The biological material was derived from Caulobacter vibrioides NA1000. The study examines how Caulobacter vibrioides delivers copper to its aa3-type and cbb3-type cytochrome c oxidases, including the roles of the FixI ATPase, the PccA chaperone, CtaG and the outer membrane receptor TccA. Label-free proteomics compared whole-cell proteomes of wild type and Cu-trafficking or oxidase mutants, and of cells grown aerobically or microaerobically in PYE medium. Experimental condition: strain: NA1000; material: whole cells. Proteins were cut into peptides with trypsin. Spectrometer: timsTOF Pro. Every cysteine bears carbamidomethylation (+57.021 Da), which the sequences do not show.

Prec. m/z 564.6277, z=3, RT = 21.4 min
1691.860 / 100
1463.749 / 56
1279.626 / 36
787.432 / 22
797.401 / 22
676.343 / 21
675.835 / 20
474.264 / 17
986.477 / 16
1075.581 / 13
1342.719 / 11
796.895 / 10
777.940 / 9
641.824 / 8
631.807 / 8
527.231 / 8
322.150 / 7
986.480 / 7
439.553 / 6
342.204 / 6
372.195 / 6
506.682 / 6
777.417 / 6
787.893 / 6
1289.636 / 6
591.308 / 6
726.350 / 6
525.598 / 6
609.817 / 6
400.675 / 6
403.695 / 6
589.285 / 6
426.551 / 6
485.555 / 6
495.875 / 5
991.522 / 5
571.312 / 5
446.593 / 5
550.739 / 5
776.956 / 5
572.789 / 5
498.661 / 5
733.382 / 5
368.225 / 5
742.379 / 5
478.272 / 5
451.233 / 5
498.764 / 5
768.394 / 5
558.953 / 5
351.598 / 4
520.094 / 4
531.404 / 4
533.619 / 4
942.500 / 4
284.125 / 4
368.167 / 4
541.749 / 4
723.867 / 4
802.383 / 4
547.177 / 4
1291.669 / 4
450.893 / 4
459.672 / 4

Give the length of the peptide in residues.
Its length is 14 residues.

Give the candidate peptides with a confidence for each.
VELAHRPYHDALDR
Reliability: confident, 99%
Close rivals: none close

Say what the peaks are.
b3 342.204
y11^3 450.893
y4 474.264
parent-NH3^3 558.953
y5 589.285
y10-NH3^2 631.807
y11^2 675.835
y11^2+i 676.343
y12-NH3^2 723.867
y6 726.350
y13-H2O^2 787.893
y13^2 796.895
y8 986.477
y10 1279.626
b11 1289.636
y12 1463.749
parent 1691.860